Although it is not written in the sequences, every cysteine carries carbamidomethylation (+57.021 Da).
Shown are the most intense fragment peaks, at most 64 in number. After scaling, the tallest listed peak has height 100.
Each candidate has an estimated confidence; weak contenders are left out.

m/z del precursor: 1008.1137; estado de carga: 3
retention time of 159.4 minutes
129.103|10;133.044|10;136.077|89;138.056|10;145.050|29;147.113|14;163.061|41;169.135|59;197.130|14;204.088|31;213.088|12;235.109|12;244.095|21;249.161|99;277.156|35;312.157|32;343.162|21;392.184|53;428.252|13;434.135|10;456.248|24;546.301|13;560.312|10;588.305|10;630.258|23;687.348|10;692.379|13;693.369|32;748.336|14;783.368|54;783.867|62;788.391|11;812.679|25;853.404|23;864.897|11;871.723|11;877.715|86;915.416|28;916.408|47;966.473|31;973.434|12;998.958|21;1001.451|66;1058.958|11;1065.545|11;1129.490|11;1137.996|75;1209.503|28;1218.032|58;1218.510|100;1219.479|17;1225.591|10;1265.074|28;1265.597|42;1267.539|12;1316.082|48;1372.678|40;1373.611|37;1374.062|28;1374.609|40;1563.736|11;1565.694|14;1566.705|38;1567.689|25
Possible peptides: {"IYDPVCGTDGN[+0.9840]TYPNECVLCFENRK": "tentative", "IYDPVCGTDGNTYPN[+0.9840]ECVLCFENRK": "tentative"}
The site of the modification is ambiguous.
Species: Homo sapiens
Neutral mass: 3021.319 Da
Fragment ions (best match):
  249.161 a2
  136.077 imm Y
  877.715 y22+++
  1137.996 y19++
  1001.451 y16++
  783.867 y12++ iso1
  169.135 int. PV-CO
  783.368 y12++
  392.184 b3
  1316.082 y22++
  277.156 b2
  693.369 y5
  312.157 int. DPV
  966.473 y7
  915.416 y14++
  1209.503 y20-NH3++
  630.258 int. PVCGTD
  853.404 y6
  244.095 int. NE
  147.113 y1
  748.336 b6
  197.130 int. PV
  546.301 y4
  213.088 int. DP
  1267.539 y21++
  864.897 y13++
  1065.545 y8
  1058.958 y17++
  1129.490 y19-NH3++
  588.305 b5
  560.312 a5
  1225.591 y9
  129.103 y1-H2O
  133.044 imm C(cam)
  434.135 int. CGTD

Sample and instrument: Sample species: Homo sapiens. Recorded for this sample: material: colorectal tissue, microdissected cells (FFPE); clinical group: adenoma. The peptides come from proteins digested with trypsin. The peptide ions were fragmented by HCD.